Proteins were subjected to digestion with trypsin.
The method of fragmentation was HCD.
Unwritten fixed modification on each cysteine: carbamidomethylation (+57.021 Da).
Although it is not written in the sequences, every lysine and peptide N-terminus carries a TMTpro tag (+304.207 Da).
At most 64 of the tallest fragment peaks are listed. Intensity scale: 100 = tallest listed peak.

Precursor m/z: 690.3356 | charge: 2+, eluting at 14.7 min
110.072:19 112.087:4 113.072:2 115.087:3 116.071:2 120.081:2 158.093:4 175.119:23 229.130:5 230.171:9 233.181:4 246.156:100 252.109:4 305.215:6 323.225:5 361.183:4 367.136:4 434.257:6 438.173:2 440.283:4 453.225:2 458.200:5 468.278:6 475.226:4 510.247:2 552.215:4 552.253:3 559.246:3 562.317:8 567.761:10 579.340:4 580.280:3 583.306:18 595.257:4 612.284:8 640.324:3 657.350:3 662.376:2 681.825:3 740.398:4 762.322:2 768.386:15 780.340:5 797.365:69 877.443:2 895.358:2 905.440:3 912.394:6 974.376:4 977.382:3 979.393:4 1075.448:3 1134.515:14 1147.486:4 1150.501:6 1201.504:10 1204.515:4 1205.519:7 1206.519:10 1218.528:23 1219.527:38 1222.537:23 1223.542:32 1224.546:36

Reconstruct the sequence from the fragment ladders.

The uncharged mass of the precursor at m/z 690.3356 (2+) is 1378.657 Da.

y ladder, starting at 19.018 for water plus a proton, read from the C-terminus:
y1 175.119: +156.101 = R
y2 246.156: +71.037 = A
y3 361.183: +115.027 = D
y4 475.226: +114.043 = N
y5 612.284: +137.058 = H
y7 797.365: +185.081 = tentatively A + N, or G + Q, order unknown
y8 912.394: +115.029 = D
The last y ion falls 467.27 short of MH+, which corresponds to Y with the terminal +304.21

b ions, from the N-terminus, starting at a proton (1.007):
b1 468.278: +467.271 = Y with the terminal +304.21
b2 583.306: +115.028 = D
b3 640.324: +57.018 = G
b4 768.386: +128.062 = Q
b5 905.440: +137.054 = H
b7 1134.515: +229.075 = tentatively D + N, order unknown
Remainder from the last b ion to MH+ minus water: 227.14 = tentatively A + R, or L/I + N, or Q + V, order unknown

It matches YDGQHNDAR, which is 1378.655 Da by calculation.

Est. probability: 0.99
Explained peaks: 175.119 = y(1), 246.156 = y(2), 361.183 = y(3), 475.226 = y(4), 612.284 = y(5), 797.365 = y(7), 912.394 = y(8), 468.278 = b(1), 583.306 = b(2), 640.324 = b(3), 768.386 = b(4), 905.440 = b(5), 453.225 = b(5)^2+, 510.247 = b(6)^2+, 1134.515 = b(7), 567.761 = b(7)^2+, 158.093 = y(1)-NH3, 229.130 = y(2)-NH3, 458.200 = y(4)-NH3, 595.257 = y(5)-NH3, 780.340 = y(7)-NH3, 895.358 = y(8)-NH3, 559.246 = b(7)-NH3^2+, 440.283 = a(1), 681.825 = prec-NH3^2+, 252.109 = internal HN, 367.136 = internal HND, 438.173 = internal DGQH, 110.072 = H immonium, 112.087 = R-NH3 immonium, 305.215 = whole tag